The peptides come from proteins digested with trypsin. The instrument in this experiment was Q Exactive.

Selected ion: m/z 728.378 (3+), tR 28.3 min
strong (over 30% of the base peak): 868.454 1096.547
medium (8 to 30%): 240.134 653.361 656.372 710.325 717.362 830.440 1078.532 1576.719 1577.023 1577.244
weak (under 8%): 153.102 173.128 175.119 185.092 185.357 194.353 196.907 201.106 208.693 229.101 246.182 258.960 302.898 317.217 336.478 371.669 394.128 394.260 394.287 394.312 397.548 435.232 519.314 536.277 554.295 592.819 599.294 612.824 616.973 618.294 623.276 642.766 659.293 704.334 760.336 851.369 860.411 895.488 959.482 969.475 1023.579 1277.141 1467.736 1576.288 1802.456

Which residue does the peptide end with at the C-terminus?
Lysine, written K.

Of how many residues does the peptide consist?
Peptide length = 20 residues.

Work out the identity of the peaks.
- 201.11: internal PM-CO
- 229.10: internal PM
- 246.18: y2
- 317.22: y3
- 519.31: y5
- 554.30: b6-CH4SO
- 592.82: b11++
- 612.82: y11++
- 618.29: b6
- 623.28: internal PDHTTA
- 653.36: b7-CH4SO
- 656.37: y6
- 717.36: b7
- 830.44: b8
- 868.45: y8
- 895.49: b9-CH4SO
- 959.48: b9
- 969.48: b18++
- 1023.58: b10-CH4SO
- 1078.53: y10-H2O
- 1096.55: y10

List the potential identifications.
KGM[Oxidation]DAVVIEKPMPDHTTAVK
Estimated confidence: very high
Other candidates: none